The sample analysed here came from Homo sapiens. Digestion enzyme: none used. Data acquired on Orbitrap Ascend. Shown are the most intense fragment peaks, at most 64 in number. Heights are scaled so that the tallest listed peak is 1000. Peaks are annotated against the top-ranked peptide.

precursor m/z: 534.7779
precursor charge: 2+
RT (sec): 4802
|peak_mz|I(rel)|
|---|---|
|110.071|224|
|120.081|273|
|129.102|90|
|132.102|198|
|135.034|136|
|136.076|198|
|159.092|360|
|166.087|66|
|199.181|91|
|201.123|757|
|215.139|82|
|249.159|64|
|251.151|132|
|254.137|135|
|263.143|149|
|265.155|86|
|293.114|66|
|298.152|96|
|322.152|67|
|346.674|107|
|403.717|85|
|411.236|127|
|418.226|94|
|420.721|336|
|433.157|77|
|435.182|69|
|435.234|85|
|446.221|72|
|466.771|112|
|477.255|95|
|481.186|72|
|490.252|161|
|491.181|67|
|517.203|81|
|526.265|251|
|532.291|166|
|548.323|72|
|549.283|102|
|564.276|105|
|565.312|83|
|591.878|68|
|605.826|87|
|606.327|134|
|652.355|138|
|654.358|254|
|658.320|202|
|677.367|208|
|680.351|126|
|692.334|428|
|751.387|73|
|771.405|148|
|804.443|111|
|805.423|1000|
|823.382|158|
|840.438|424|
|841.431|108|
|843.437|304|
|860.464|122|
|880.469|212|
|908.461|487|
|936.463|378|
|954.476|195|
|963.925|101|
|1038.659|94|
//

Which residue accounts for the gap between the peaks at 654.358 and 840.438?
Difference 186.080, in line with tryptophan (W) (residue mass 186.079).

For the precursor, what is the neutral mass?
Evaluating 2 × (m/z − 1.00728) gives 1067.541 Da.

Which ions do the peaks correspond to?
110.071 immonium H
159.092 immonium W
201.123 a2
263.143 b4-H2O++
298.152 y3
411.236 y4
420.721 y7++
446.221 b7-NH3++
490.252 b8++
526.265 y5
654.358 y6
658.320 b5
771.405 b6
840.438 y7
880.469 a7
908.461 b7

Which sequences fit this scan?
DIWKDLHAA (0.99)

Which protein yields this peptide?
Amyloid beta precursor protein binding family B member 2 (APBB2, Q92870), residues 365 to 373.

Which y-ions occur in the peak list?
y3, y4, y5, y6 and y7.

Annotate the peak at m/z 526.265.
Assignment for m/z 526.265: y5, i.e. the last 5 residues (DLHAA), charge 1+.

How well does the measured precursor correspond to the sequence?
m/z (calc) = 534.7773; error = +1.2 ppm.